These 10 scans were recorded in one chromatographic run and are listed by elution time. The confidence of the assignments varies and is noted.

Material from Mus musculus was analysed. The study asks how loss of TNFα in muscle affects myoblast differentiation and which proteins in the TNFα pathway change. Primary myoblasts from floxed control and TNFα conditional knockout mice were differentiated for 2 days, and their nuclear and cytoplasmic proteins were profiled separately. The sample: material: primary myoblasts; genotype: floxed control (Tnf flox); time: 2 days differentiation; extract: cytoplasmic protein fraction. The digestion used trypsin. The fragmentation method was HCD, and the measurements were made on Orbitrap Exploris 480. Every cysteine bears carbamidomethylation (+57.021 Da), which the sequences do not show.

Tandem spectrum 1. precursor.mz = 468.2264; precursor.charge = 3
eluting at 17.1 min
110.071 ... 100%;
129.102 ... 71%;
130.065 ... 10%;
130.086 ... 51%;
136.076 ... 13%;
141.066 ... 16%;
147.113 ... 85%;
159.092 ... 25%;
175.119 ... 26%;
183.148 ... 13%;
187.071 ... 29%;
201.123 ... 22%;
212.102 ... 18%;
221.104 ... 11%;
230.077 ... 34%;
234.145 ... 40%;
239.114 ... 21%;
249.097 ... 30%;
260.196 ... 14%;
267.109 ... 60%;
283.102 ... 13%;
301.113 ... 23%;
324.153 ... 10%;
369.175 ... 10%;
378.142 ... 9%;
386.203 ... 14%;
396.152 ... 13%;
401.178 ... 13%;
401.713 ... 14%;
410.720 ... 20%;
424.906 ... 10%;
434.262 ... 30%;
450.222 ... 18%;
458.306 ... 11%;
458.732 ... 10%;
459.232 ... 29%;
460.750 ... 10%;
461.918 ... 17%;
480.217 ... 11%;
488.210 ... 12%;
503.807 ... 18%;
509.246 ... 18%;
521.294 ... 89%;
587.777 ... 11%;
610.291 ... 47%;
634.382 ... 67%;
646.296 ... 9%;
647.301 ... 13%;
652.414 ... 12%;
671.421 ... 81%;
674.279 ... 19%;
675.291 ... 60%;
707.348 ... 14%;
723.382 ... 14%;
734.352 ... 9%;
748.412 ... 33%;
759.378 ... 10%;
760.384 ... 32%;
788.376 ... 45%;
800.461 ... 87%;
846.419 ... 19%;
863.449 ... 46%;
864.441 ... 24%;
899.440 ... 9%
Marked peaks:
immonium H 110.071
y1-H2O 129.102
y1-NH3 130.086
y1 147.113
a2 201.123
y8++ 450.222
y11++ 587.777
y8 899.440
Ranked matches: {"LDSSTCLHAVGDK": "90%"}
PTMs: only the fixed ones | Monoisotopic mass: 1401.6558 Da

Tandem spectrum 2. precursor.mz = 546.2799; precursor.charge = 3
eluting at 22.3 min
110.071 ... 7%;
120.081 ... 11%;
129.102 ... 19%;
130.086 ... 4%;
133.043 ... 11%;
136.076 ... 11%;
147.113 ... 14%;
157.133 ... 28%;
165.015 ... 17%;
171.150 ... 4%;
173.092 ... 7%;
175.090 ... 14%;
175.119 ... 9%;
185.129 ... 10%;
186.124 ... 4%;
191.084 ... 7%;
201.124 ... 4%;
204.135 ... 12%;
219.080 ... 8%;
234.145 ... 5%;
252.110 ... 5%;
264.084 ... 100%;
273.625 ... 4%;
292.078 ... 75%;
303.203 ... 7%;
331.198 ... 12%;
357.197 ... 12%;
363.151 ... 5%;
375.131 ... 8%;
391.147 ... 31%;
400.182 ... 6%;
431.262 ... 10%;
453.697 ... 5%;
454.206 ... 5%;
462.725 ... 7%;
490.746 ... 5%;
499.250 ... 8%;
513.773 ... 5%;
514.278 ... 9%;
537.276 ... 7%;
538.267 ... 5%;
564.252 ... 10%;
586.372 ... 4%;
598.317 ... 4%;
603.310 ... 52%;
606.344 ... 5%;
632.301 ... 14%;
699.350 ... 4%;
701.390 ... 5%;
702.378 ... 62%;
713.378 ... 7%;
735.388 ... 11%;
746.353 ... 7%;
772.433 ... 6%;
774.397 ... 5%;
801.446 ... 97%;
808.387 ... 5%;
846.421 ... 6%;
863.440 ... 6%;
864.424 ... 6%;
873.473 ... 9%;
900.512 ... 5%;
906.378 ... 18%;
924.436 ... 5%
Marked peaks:
immonium H 110.071
y1-H2O 129.102
y1-NH3 130.086
y1 147.113
y2 234.145
y3 331.198
y7++ 357.197
b8++ 462.725
y6-H2O 598.317
y7 713.378
b8 924.436
Ranked matches: {"SDLHIKDDPDGIPSK": "80%", "HNPQSPLQESSATLK": "10%"}
More than one peptide fits the precursor and some of the fragments.

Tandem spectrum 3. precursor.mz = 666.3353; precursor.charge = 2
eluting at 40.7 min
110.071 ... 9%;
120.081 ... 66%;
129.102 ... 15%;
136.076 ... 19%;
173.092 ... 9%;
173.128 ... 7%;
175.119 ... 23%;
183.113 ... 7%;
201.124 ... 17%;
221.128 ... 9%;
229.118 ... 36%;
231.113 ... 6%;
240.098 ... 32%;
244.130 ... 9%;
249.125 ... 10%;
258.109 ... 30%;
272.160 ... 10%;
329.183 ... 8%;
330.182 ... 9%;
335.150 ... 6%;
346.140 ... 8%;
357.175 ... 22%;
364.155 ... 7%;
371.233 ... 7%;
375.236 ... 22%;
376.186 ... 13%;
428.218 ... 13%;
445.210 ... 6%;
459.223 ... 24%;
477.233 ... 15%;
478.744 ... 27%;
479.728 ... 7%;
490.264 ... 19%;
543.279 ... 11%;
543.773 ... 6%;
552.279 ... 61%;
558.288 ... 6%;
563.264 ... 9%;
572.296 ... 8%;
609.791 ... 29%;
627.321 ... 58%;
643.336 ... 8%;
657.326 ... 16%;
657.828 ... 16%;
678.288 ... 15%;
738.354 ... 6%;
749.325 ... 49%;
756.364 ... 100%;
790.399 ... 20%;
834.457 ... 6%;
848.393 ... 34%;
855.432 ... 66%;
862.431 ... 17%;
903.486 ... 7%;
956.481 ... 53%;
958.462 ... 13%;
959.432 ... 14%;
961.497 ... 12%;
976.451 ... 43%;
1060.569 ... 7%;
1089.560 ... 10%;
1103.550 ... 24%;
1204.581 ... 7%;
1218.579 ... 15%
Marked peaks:
immonium H 110.071
immonium F 120.081
y1 175.119
a2 201.124
internal FT-CO 221.128
b2 229.118
internal FT-H2O 231.113
internal FT 249.125
y3 375.236
b3 376.186
y7++ 428.218
b4-H2O 459.223
b4 477.233
y8++ 478.744
y4 490.264
y9++ 552.279
b5-H2O 558.288
y10++ 609.791
y5 627.321
prec-H2O++ 657.326
prec-H2O++ iso1 657.828
y6-H2O 738.354
y6 756.364
y7 855.432
y8 956.481
y9 1103.550
y10 1218.579
Ranked matches: {"LDFTVEHDSLR": "99%"}
PTMs: none | Monoisotopic mass: 1330.6517 Da
Probable co-eluting peptide: KDWLFAPHYR/2 at m/z 666.85, with b2 244.130, y4 572.296, y5 643.336, y6 790.399, y7 903.486, y8 1089.560

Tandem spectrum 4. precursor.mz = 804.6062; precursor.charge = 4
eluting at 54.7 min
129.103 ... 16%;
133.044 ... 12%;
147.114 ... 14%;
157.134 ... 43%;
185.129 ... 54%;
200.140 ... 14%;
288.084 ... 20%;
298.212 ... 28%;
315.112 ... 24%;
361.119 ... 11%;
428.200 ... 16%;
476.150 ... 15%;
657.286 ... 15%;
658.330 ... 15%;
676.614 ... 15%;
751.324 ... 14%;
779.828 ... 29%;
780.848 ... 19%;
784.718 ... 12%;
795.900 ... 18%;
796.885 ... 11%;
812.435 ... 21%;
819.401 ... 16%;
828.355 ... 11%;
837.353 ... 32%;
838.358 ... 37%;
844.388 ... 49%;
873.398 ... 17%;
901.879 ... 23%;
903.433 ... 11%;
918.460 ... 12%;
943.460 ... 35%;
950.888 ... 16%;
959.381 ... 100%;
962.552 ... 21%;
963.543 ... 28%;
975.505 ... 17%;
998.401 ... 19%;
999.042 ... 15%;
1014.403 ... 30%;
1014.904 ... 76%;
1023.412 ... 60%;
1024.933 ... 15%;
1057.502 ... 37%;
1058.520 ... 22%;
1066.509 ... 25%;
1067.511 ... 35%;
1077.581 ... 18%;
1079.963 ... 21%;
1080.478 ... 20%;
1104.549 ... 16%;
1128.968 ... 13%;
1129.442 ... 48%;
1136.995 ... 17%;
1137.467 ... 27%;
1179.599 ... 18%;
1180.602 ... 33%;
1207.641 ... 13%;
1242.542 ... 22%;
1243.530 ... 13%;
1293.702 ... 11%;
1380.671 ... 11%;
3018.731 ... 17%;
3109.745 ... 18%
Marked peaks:
y1-H2O 129.103
immonium C(cam) 133.044
y1 147.114
a2 157.134
b2 185.129
b3 298.212
internal ACE 361.119
internal CEAD 476.150
y11++ 657.286
b6 658.330
y13++ 751.324
y14++ 779.828
y15-H2O++ 828.355
y15++ 837.353
y7 838.358
b8 844.388
y16++ 901.879
b9 943.460
y17-NH3++ 950.888
y17++ 959.381
y8 998.401
y18-H2O++ 1014.403
y18-NH3++ 1014.904
y18++ 1023.412
b10 1057.502
y19++ 1079.963
y9 1129.442
y20++ 1136.995
y10 1242.542
Ranked matches: {"ALLACEADVNIQDEDGSTALMCACEHGHK": "99%"}
PTMs: only the fixed ones | Monoisotopic mass: 3214.3788 Da

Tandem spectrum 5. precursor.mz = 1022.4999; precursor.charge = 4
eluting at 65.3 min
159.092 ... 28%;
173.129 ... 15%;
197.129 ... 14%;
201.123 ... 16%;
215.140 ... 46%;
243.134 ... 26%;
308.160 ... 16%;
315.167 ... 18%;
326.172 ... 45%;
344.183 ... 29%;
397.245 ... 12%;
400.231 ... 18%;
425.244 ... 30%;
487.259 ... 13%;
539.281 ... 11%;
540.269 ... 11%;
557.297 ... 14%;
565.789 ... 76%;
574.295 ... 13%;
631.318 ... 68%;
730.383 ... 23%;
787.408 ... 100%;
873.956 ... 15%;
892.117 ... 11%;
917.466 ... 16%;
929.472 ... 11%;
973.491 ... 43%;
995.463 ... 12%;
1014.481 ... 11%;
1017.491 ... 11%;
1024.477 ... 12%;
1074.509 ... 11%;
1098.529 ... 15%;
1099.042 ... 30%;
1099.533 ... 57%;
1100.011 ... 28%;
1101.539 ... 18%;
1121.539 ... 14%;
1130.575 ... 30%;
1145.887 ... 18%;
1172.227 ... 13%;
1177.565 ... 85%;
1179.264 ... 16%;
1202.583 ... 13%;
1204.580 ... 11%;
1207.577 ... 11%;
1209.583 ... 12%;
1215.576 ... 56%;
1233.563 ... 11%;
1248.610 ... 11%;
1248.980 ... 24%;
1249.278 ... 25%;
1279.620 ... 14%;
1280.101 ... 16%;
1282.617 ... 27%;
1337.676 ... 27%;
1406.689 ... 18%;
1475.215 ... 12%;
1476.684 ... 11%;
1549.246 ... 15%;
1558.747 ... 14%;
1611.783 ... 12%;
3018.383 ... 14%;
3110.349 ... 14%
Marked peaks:
immonium W 159.092
internal TV-CO 173.129
internal TV 201.123
a2 215.140
b2 243.134
internal TVN 315.167
b3-H2O 326.172
b3 344.183
y3 400.231
b4-H2O 425.244
y4 487.259
b5-H2O 539.281
b5-NH3 540.269
b5 557.297
y5 574.295
y6 631.318
y7 730.383
y8 787.408
y9 973.491
y20++ 1099.042
y10 1101.539
y31+++ 1121.539
y33+++ 1177.565
y11 1202.583
y34+++ 1215.576
y35+++ 1248.610
y25++ 1406.689
y26++ 1475.215
b29-NH3++ 1549.246
Ranked matches: {"ELTVNPAAAGDVHPIMHHPPSQIDDLETQWGVGSSPQR": "90%"}
PTMs: none | Monoisotopic mass: 4085.9654 Da

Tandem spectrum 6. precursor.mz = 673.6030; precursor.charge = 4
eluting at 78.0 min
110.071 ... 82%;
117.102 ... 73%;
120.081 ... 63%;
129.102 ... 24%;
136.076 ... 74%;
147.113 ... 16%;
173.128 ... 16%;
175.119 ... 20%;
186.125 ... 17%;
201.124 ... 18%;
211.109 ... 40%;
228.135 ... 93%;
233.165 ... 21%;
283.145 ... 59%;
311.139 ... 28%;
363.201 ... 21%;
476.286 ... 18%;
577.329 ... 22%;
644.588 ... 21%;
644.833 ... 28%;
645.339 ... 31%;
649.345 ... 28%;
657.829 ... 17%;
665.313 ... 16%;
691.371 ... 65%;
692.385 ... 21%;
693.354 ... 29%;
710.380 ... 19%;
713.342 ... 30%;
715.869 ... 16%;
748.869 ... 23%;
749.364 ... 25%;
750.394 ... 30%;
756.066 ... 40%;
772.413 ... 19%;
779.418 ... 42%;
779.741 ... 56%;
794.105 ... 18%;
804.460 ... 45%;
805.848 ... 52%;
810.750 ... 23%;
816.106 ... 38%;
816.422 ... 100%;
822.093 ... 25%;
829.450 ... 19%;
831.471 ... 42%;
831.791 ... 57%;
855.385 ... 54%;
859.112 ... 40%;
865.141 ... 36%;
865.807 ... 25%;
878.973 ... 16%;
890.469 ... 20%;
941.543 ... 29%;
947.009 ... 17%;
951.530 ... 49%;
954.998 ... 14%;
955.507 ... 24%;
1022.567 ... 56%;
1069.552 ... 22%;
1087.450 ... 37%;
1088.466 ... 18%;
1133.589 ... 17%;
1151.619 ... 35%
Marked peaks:
immonium H 110.071
immonium F 120.081
y1 175.119
b2-NH3 211.109
b2 228.135
y3 363.201
y4 476.286
y5 577.329
y11++ 644.833
y11++ iso1 645.339
y6 691.371
b13-H2O++ 693.354
y13++ 715.869
y14++ 772.413
y21+++ 779.418
y7 804.460
b22+++ 810.750
y22+++ 822.093
y8 951.530
y17++ 954.998
y17++ iso1 955.507
y9 1022.567
y10-H2O 1133.589
y10 1151.619
Ranked matches: {"VQQAQDLDHIIAAHEAFLNTITSR": "99%"}
PTMs: none | Monoisotopic mass: 2690.3776 Da

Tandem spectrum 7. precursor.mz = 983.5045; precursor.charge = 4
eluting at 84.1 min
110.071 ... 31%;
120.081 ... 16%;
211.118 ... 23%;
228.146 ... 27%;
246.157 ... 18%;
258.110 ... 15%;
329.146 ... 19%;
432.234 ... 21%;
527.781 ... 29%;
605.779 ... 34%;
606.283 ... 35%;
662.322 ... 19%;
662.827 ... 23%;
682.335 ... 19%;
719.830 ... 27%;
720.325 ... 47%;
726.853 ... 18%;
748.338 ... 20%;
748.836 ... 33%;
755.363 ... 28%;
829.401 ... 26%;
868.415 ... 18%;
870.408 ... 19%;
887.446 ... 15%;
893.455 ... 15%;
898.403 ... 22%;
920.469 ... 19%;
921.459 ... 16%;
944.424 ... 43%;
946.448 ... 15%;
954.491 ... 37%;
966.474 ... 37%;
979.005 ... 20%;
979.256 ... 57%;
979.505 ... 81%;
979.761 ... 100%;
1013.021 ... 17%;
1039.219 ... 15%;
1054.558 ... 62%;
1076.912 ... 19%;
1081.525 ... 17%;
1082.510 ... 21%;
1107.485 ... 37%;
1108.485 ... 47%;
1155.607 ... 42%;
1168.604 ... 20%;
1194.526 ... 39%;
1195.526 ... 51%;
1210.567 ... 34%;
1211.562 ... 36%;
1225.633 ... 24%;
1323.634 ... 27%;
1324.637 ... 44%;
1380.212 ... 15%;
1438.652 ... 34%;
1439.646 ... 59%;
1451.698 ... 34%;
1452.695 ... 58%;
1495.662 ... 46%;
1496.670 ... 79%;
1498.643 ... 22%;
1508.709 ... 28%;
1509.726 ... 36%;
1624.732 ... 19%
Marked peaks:
immonium H 110.071
immonium F 120.081
b2 258.110
b3 329.146
y10++ 527.781
prec-H2O++++ 979.005
prec-NH3++++ 979.256
prec-NH3++++ iso1 979.505
prec-NH3++++ iso2 979.761
y18++ 1013.021
y10 1054.558
y11 1155.607
y31+++ 1168.604
b24-NH3++ 1380.212
Ranked matches: {"QEAVFEILDKPGETHVIPYEMLHVTPPMSAPDVLK": "60%"}
Probable co-eluting peptide: ARPPGQEMVDELQGPFSYDFSYWAR/3 at m/z 982.79, with b2 228.146, y2 246.157, y3 432.234, y5 682.335, y6 829.401, y7 944.424, y8 1107.485, y9 1194.526, b12 1323.634, y11 1438.652, b13 1451.698, y12 1495.662, b14 1508.709

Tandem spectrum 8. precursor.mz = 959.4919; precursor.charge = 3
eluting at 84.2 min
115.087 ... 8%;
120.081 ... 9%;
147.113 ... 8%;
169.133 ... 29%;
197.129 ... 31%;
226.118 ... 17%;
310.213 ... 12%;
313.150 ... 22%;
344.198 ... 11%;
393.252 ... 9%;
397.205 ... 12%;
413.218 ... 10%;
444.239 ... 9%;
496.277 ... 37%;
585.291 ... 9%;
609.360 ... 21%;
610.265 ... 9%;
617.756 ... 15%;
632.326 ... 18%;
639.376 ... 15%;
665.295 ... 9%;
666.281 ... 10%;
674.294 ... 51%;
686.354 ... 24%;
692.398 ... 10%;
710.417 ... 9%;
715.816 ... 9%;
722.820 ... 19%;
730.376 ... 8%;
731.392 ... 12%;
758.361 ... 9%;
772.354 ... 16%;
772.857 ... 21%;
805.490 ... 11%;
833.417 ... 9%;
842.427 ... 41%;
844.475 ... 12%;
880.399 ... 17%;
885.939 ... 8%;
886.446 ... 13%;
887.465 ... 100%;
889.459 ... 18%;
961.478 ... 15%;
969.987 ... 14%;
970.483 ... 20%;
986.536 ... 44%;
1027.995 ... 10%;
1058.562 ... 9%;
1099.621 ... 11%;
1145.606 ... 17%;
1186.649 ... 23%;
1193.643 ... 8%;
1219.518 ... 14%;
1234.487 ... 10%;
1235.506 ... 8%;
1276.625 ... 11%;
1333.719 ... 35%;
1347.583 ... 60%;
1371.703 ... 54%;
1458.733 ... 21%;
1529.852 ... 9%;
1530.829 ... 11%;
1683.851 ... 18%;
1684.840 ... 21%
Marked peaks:
y1 147.113
internal LPV 310.213
internal SPQ 313.150
b4 397.205
b5 496.277
b6 609.360
y5 632.326
internal PVITID 639.376
y12++ 686.354
b7-H2O 692.398
b7 710.417
y6 731.392
b8-H2O 805.490
y15-H2O++ 833.417
y15++ 842.427
y7 844.475
y16++ 885.939
y16++ iso1 886.446
y18-NH3++ 961.478
y18++ 969.987
y18++ iso1 970.483
y9 1058.562
y10 1145.606
b12 1193.643
y12 1371.703
y13 1458.733
y15 1683.851
y15 iso1 1684.840
Ranked matches: {"ADLPVITIDPASPQSPESVDLVNEELK": "90%"}
PTMs: none | Monoisotopic mass: 2875.4702 Da
Probable co-eluting peptide: LPGQPHEDSEEQPVFSIVPCVLEAAK/3 at m/z 959.48, with y8 887.465, y9 986.536, y10 1099.621, y11 1186.649, b11 1219.518, y12 1333.719, b12 1347.583

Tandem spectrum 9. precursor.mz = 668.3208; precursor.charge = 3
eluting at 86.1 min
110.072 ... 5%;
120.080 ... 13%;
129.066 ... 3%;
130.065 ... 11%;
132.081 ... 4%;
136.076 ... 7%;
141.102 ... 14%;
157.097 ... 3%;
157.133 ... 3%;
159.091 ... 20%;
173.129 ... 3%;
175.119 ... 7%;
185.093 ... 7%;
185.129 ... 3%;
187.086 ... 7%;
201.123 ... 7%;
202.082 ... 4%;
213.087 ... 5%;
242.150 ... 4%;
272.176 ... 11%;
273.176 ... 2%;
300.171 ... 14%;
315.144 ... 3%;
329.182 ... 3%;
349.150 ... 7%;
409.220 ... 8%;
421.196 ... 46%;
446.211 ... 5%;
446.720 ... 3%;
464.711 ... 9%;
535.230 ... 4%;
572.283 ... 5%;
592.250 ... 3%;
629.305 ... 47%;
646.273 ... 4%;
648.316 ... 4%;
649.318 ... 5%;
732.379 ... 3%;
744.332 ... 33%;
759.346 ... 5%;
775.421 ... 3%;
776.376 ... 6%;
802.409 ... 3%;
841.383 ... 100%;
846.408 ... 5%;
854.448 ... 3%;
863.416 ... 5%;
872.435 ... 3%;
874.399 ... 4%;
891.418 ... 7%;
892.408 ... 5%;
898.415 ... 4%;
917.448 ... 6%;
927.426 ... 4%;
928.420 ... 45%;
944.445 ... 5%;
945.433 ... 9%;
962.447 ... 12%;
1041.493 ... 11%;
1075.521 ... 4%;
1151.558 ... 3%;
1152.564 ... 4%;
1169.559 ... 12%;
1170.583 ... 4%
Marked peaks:
immonium F 120.080
internal GA 129.066
immonium Y 136.076
internal SP-CO 157.097
internal AL-CO 157.133
immonium W 159.091
internal LS-CO 173.129
y1 175.119
internal SP 185.093
internal AL 185.129
internal LS 201.123
internal SN 202.082
internal PD 213.087
internal GAL 242.150
a2 272.176
b2 300.171
internal WGA 315.144
internal GALS 329.182
internal SNF 349.150
y3 409.220
y7++ 421.196
y8++ 464.711
internal WSNF 535.230
y4 572.283
y5 629.305
b5 648.316
y6 744.332
y7 841.383
a7 863.416
b7 891.418
y8 928.420
b8-H2O 944.445
y16++ 945.433
b8 962.447
y9 1041.493
y11-H2O 1151.558
y11-H2O iso1 1152.564
y11 1169.559
Ranked matches: {"LWSNFWGALSPDGYYAR": "99%"}
PTMs: none | Monoisotopic mass: 2001.9373 Da

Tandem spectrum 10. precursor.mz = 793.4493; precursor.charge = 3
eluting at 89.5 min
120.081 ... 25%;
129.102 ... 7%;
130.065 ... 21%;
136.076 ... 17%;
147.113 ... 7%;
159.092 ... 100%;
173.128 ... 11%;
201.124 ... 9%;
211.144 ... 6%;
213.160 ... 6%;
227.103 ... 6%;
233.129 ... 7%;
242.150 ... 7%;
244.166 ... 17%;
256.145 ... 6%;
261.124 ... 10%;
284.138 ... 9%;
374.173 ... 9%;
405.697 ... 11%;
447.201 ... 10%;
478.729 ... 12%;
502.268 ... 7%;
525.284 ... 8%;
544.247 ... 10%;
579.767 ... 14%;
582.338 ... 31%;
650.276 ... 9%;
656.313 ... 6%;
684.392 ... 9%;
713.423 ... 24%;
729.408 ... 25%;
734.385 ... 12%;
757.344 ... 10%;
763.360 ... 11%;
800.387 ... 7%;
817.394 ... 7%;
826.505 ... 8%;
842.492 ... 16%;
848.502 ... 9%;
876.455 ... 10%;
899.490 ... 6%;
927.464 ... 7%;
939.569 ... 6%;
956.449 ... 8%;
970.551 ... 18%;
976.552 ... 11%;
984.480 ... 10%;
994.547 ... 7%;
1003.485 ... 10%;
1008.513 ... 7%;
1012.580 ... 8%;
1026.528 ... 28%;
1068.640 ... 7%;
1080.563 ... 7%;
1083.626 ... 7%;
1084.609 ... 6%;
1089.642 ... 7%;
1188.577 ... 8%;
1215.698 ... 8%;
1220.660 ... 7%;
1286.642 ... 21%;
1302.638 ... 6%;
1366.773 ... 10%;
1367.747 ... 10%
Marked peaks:
immonium F 120.081
immonium W 159.092
a2 173.128
b2 201.124
internal PWLQ 525.284
y5 582.338
y6 729.408
y7 842.492
b10 899.490
y8 970.551
b11 1012.580
y9 1083.626
y11 1366.773
Ranked matches: {"TVGAGSLVDVLPWLQLFPNPVR": "90%"}
PTMs: none | Monoisotopic mass: 2377.3158 Da